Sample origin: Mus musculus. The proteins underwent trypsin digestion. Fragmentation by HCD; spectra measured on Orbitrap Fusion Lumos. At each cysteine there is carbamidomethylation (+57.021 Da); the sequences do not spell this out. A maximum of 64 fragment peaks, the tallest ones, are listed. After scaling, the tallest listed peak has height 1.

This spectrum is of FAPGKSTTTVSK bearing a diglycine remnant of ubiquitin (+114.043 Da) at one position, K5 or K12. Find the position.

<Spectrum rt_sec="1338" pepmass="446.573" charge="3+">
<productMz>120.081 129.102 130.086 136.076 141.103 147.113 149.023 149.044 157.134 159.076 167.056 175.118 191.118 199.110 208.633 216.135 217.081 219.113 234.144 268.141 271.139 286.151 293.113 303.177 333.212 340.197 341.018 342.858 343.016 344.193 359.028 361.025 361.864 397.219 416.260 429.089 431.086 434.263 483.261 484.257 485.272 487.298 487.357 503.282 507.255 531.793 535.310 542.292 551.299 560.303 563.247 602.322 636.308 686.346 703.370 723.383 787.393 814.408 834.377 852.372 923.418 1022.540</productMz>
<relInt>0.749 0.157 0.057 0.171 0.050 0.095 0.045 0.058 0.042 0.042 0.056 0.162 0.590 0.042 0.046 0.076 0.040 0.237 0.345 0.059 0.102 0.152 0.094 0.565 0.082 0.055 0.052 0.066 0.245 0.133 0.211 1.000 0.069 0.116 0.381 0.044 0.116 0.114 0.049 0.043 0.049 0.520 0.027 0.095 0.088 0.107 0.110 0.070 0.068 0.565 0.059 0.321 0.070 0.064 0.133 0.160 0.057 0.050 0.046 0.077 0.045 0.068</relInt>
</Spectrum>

The modified site is K5, giving FAPGK(gg)STTTVSK. A fit to y2 at 234.144, y4 at 434.263 and y7 at 723.383 is obtained with K5 and not with K12.

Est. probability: 99%
Fragment matches: Imm-F at 120.081; y1-H2O at 129.102; y1-NH3 at 130.086; y1 at 147.113; a2 at 191.118; y2-H2O at 216.135; b2 at 219.113; y2 at 234.144; y3 at 333.212; internal PGK(gg) at 397.219; y4 at 434.263; y8²⁺ at 483.261; y5 at 535.310; y10-H2O²⁺ at 551.299; y10²⁺ at 560.303; internal PGK(gg)STT at 686.346; y7 at 723.383; y9 at 1022.540